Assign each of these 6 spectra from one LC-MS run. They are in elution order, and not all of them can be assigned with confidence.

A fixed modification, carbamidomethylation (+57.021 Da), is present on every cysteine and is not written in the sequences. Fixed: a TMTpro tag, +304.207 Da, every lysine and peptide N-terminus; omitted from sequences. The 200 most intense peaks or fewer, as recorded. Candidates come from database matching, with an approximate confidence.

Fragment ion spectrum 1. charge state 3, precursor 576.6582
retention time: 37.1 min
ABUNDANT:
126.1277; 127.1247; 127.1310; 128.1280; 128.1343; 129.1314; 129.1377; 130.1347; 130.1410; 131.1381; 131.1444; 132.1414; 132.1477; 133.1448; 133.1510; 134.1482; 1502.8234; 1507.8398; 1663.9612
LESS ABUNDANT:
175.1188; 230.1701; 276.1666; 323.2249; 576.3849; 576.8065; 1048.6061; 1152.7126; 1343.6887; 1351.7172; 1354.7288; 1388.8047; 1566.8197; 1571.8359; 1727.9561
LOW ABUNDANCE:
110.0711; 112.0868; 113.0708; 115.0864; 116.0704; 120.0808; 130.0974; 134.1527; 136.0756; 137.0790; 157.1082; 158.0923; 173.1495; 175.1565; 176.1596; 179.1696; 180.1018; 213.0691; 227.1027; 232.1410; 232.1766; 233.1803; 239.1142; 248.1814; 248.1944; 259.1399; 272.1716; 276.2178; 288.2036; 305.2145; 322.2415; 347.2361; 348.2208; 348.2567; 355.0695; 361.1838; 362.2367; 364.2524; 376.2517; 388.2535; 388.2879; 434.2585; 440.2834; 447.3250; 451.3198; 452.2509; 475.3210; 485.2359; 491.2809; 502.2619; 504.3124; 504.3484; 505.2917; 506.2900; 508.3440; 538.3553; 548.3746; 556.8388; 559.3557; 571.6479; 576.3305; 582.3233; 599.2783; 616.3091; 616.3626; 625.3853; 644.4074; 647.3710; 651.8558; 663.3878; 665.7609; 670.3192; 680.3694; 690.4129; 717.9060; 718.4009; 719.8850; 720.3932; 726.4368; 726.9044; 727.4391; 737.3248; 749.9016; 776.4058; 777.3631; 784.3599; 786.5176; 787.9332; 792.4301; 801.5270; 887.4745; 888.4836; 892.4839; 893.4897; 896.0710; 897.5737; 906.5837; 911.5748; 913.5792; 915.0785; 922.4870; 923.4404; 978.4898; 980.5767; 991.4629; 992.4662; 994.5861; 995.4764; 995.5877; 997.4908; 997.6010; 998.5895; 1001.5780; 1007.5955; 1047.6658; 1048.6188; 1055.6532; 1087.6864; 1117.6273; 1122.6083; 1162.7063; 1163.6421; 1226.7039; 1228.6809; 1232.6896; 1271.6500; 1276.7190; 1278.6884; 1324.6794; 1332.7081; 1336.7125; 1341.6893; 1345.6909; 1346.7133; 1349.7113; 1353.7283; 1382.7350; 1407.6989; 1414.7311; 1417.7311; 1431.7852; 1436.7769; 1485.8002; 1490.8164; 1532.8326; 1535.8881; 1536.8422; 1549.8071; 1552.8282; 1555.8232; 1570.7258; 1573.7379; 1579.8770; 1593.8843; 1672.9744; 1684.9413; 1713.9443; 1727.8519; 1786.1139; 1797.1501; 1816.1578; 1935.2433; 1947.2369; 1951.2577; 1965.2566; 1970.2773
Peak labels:
immonium R-NH3 112.09
reporter 126.13
reporter 127.12
reporter 127.13
reporter 128.13
reporter 128.13
reporter 129.13
reporter 129.14
reporter 130.13
reporter 130.14
reporter 131.14
reporter 131.14
reporter 132.14
reporter 132.15
reporter 133.14
reporter 133.15
reporter 134.15
reporter 134.15
y1-H2O 157.11
y1-NH3 158.09
y1 175.12
y2-NH3 259.14
y2 276.17
tag ion 305.21
b1 452.25
y4-NH3 485.24
y4 502.26
b4++ 556.84
y7++ 582.32
y5-NH3 599.28
y5 616.31
b3-CH4SO 616.36
b7-H2O++ 717.91
b7-H2O++ 13C 718.40
b7++ 726.90
y6 1048.61
b5-CH4SO 1162.71
y7 1163.64
b5 1226.70
y8 1276.72
b7-CH4SO 1388.80
precursor 1727.96
Candidates, best first:
1. M[Oxidation]LDKNPETR (90%)
Modifications: oxidation on M1
Precursor mass error: -0.3 ppm
Backbone bonds with an ion: 7 of 8
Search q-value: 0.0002
Residues the ladder does not order: P6-E7

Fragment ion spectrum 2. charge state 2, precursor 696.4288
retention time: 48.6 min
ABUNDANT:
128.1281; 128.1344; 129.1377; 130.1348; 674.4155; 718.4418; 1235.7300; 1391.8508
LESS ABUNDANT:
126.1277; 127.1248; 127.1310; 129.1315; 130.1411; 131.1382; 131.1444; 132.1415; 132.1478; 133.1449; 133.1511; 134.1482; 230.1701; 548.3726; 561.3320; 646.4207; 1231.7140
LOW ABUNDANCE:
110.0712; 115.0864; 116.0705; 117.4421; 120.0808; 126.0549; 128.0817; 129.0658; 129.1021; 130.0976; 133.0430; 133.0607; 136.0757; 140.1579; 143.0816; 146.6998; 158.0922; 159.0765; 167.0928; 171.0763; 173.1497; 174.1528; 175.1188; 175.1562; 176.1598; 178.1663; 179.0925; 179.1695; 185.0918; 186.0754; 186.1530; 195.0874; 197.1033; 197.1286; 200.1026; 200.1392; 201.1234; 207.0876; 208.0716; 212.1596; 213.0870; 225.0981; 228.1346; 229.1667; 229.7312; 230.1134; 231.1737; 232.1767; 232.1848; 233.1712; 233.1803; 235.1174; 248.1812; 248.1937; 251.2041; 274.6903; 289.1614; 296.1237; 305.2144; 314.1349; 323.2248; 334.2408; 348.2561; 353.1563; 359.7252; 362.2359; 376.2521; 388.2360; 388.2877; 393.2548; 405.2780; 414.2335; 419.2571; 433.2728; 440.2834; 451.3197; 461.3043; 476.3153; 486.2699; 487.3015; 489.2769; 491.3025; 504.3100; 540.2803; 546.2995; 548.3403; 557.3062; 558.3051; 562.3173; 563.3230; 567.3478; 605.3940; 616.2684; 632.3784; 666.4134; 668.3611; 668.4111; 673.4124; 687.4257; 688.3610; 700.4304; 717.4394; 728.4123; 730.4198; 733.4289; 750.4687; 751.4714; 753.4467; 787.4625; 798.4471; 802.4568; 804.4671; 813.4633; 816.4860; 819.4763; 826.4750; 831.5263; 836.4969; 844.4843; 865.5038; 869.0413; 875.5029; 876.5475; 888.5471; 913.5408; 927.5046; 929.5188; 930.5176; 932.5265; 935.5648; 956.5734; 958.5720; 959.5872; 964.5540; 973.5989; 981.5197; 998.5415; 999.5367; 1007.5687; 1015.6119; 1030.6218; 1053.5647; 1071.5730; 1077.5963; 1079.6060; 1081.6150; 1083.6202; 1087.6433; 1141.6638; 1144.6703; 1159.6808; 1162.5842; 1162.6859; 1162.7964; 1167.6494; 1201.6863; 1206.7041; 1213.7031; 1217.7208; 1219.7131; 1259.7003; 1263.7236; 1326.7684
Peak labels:
reporter 126.13
reporter 127.12
reporter 127.13
reporter 128.13
reporter 128.13
reporter 129.13
reporter 129.14
reporter 130.13
reporter 130.14
reporter 131.14
reporter 131.14
reporter 132.14
reporter 132.15
reporter 133.14
reporter 133.15
reporter 134.15
tag ion 305.21
a1 334.24
b1 362.24
a2 405.28
b2 433.27
y1 451.32
y2 548.37
y3 605.39
b5-H2O 668.41
precursor-H2O++ 687.43
b6 787.46
a7 816.49
b7-H2O 826.48
b7 844.48
y7 959.59
y8 1030.62
precursor 1391.85
Candidates, best first:
1. GAPGVTGPK (60%)

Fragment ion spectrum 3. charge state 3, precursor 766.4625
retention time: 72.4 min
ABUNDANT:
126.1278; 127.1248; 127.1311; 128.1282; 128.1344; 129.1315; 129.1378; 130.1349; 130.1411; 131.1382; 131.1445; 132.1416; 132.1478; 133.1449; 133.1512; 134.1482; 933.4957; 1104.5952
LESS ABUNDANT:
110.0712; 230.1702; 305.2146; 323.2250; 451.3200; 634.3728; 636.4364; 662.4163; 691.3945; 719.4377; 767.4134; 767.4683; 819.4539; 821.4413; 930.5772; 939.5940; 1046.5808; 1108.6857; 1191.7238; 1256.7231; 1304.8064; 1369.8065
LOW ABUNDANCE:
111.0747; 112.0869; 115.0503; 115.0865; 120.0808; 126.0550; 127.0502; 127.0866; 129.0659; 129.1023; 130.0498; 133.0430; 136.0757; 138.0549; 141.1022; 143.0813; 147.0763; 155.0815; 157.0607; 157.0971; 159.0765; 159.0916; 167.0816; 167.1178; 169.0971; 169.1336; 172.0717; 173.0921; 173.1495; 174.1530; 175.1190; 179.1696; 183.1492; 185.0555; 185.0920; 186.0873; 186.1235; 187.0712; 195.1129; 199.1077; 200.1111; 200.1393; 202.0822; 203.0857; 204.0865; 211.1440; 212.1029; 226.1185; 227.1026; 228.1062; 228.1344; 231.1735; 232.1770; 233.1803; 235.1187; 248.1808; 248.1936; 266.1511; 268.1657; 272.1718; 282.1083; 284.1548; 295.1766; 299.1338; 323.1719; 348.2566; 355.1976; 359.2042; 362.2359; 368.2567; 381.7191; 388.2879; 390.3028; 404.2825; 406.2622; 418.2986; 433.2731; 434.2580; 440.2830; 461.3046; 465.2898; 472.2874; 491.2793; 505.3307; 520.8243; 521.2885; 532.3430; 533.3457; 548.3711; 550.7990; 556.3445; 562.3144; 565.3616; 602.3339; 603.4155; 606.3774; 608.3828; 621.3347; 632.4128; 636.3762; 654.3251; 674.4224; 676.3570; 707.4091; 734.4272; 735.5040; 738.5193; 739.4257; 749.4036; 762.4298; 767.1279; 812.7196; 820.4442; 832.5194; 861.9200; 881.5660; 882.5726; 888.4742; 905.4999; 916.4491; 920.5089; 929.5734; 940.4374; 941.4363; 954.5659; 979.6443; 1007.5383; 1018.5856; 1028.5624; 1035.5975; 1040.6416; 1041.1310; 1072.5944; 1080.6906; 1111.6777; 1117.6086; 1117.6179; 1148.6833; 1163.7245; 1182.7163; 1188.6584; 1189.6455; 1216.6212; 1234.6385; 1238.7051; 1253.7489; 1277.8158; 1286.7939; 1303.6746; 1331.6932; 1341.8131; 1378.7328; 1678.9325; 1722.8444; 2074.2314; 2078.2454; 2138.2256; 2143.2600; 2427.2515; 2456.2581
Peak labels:
reporter 126.13
reporter 127.12
reporter 127.13
reporter 128.13
reporter 128.13
reporter 129.13
reporter 129.14
reporter 130.13
reporter 130.14
reporter 131.14
reporter 131.14
reporter 132.14
reporter 132.15
reporter 133.14
reporter 133.15
reporter 134.15
tag ion 305.21
y1 451.32
y6++ 465.29
y2 565.36
y3 662.42
y4 719.44
y5 832.52
y6 929.57
b3 979.64
a4 1080.69
b4 1108.69
b5-CH4SO 1191.72
b5-NH3 1238.71
b6-CH4SO 1304.81
Candidates, best first:
1. KIEEM[Oxidation]LPLGPNK (95%)
Modifications: oxidation on M5
Precursor mass error: +0.5 ppm
Backbone bonds with an ion: 8 of 11
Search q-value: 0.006
Residues the ladder does not order: K1-E3, M5-L6

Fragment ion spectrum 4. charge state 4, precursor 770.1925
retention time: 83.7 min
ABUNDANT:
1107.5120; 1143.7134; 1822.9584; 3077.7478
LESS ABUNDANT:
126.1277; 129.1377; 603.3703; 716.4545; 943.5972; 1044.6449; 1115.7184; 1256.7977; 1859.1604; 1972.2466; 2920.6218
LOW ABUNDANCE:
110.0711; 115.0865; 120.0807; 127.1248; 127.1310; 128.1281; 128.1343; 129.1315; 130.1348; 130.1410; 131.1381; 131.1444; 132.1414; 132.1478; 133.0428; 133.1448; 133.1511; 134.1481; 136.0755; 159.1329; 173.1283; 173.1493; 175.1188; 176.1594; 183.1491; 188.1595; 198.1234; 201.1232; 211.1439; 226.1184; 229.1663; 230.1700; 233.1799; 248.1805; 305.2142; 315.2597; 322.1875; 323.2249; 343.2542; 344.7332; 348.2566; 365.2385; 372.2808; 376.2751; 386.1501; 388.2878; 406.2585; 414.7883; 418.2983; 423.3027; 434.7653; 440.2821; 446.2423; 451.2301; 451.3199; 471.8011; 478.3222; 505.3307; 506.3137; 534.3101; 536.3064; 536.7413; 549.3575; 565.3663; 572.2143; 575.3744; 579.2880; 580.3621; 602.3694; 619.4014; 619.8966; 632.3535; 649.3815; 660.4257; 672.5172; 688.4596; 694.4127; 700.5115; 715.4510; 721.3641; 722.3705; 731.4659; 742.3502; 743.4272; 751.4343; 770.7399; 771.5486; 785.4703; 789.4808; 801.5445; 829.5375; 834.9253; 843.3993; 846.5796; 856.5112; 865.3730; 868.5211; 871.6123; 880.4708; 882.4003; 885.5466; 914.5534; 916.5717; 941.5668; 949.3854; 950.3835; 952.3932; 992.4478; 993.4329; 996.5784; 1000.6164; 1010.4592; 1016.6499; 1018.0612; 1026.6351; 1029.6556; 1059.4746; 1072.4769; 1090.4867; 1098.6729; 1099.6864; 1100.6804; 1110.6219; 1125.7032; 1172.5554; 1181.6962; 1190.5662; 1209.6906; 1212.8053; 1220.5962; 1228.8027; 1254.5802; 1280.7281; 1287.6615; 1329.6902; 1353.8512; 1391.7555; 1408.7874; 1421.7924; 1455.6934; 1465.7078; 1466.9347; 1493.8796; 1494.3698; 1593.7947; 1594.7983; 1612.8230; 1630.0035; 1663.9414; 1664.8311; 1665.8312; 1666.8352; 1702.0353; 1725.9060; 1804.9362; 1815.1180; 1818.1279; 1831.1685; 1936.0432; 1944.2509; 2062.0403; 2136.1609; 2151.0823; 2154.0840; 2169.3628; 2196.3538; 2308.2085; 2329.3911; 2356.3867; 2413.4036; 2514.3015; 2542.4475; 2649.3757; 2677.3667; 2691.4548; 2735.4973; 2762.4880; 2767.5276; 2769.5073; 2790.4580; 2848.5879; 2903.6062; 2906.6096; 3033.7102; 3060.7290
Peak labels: no assignments
Candidates, best first: unassigned

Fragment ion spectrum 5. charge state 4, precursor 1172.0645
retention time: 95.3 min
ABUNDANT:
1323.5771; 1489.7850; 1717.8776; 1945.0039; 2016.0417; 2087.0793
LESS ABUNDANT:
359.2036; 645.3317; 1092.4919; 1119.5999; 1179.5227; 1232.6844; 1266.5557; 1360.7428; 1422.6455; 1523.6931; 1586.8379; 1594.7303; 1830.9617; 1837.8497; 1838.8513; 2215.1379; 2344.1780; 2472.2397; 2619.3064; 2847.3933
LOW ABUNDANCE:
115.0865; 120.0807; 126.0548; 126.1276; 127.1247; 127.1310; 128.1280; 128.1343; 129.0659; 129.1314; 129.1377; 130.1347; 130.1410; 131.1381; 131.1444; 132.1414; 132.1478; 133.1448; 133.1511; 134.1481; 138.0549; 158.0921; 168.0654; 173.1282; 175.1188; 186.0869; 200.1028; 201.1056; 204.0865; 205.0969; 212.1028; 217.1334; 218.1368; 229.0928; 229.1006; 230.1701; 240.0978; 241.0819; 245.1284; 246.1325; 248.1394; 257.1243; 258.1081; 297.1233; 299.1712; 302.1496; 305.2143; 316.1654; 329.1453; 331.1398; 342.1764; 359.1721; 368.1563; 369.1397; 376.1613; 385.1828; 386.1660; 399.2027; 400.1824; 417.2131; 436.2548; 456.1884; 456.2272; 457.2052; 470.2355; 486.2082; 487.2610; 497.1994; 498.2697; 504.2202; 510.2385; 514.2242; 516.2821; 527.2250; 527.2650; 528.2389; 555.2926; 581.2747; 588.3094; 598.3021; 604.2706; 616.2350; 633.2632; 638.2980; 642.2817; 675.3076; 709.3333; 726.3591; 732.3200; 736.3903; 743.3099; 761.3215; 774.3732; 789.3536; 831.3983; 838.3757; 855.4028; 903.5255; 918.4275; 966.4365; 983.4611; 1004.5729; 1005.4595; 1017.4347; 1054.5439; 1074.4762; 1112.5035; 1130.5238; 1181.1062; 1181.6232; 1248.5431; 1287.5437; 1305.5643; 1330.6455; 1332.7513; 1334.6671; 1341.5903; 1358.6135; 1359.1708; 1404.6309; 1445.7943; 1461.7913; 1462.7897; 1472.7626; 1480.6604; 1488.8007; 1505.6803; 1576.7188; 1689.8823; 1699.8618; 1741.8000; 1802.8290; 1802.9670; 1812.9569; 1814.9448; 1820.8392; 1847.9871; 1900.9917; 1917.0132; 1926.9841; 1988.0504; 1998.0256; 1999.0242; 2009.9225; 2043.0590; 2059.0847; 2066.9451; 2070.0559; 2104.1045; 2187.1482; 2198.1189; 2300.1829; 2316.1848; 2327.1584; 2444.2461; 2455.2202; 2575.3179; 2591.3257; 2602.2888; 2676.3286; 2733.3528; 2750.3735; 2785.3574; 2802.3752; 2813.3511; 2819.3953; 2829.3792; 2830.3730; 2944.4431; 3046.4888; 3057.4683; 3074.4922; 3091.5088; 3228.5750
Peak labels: no assignments
Candidates, best first: unknown

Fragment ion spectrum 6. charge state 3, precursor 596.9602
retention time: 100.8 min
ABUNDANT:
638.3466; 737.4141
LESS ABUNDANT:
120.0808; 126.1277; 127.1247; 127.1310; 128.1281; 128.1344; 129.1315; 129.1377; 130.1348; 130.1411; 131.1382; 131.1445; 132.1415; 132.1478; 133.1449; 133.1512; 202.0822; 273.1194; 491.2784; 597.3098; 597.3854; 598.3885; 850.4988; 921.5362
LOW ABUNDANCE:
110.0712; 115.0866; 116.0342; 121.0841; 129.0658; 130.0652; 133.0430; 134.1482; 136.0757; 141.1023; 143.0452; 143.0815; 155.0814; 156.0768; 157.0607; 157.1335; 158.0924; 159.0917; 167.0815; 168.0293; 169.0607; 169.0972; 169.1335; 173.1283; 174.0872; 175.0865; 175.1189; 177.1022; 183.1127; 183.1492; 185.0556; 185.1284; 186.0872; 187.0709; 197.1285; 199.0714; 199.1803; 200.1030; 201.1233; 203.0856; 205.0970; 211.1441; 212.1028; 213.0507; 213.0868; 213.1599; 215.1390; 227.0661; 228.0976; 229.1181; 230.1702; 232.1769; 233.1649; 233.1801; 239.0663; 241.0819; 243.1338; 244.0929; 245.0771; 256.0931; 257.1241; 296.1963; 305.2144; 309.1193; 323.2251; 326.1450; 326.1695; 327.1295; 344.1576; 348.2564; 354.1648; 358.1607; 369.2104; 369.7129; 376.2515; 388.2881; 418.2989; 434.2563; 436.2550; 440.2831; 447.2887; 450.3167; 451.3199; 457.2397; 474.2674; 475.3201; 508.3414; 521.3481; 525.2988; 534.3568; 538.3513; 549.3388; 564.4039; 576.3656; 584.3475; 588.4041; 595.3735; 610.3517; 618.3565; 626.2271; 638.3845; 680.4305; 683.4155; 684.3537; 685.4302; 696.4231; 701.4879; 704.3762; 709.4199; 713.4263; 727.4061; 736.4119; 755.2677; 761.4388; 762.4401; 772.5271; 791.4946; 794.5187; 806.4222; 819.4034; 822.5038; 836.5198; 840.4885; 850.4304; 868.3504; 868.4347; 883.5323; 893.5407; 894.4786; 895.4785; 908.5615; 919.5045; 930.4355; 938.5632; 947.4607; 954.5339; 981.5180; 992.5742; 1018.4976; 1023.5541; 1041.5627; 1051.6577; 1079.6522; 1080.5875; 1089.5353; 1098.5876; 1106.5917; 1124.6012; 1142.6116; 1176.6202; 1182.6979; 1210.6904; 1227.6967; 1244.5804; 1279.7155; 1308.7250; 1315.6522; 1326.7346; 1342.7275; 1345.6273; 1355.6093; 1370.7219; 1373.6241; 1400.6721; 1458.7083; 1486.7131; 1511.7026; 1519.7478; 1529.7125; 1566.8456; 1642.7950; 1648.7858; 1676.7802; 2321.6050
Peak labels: no assignments
Candidates, best first: unidentified

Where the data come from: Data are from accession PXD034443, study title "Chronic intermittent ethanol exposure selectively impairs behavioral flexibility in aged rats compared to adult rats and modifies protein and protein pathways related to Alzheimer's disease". The specimen is from Rattus norvegicus. Proteins were cut into peptides with trypsin. For these measurements the instrument was Q Exactive HF.